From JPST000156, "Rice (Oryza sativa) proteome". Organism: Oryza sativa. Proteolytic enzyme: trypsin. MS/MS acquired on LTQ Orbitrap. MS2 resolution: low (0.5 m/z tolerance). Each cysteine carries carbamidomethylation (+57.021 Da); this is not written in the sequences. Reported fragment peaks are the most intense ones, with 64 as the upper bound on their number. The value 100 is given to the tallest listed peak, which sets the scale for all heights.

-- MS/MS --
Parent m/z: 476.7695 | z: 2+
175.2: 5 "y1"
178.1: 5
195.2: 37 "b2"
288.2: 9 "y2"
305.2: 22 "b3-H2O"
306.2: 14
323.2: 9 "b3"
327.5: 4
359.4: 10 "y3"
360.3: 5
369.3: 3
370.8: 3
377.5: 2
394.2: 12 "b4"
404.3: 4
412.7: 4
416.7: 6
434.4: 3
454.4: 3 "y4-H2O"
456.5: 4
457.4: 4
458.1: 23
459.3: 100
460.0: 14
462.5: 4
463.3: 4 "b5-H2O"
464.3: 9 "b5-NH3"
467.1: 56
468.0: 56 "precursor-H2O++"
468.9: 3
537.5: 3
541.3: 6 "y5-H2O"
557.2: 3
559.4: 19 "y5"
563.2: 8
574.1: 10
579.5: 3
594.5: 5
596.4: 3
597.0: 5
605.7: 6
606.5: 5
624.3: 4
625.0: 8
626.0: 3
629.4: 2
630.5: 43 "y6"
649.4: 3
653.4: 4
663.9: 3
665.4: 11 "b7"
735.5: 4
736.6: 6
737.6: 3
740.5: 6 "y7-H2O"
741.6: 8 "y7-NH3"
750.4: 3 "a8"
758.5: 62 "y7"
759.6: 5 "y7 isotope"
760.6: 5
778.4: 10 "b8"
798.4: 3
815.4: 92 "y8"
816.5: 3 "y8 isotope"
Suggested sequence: HGQASLALR
Probability: 99%
PTMs: none; Theoretical neutral mass: 951.5250 Da; Mass error: -0.6 ppm; Backbone bonds with an ion: 7 of 8; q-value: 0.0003